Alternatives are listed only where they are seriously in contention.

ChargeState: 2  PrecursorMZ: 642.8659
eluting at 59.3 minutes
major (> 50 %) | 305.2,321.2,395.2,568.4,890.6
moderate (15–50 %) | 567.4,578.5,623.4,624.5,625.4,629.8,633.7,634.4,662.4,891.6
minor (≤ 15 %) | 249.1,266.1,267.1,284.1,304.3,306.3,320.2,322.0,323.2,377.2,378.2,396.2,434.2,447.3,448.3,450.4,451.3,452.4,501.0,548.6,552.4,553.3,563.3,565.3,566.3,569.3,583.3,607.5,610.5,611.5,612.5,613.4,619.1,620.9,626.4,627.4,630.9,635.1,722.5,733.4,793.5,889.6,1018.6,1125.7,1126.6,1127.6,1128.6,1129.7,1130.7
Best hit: [Acetyl]-SHQPAVATK[TMTpro]
Probability: 99%
Could also be: n/a
Mods: acetylation on the N-terminus and a TMTpro tag on K9
Molecular formula: C50[13C]7H94N14[15N]2O17
Error: +1.1 ppm
Share of listed intensity explained: 42%
Bonds covered: 8 of 8
Source protein: Isoform 2 of Metalloreductase STEAP3 (STEAP3, Q658P3-2)
Neutral mass: 1283.717 Da
Order not fixed by the main ion series: none
Peak annotations: y1 at 451.3; y2 at 552.4; y3 at 623.4; y4 at 722.5; y5 at 793.5; y6 at 890.6; y7 at 1018.6; y8^2 at 578.5; b2 at 267.1; b3 at 395.2; b5 at 563.3; b6 at 662.4; b7 at 733.4; b2-H2O at 249.1; b3-H2O at 377.2; precursor-H2O^2 at 633.7; b3 iso1 at 396.2; y1 iso1 at 452.4; y2 iso1 at 553.3; y6 iso1 at 891.6

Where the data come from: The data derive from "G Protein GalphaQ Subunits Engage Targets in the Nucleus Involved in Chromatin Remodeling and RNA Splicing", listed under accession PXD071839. The sample was prepared from Homo sapiens. Experimental condition: strain: HEK293A; material: cells; extract: streptavidin pulldown of biotinylated proteins; multiplexed conditions: Galphaq(Q209L)-TurboID, Galphaq(wild type)-TurboID, TurboID-CaaX control. The sample was digested using trypsin. These are CID spectra acquired on Orbitrap Fusion. Fragments were measured at unit resolution, so match them within 0.5 m/z.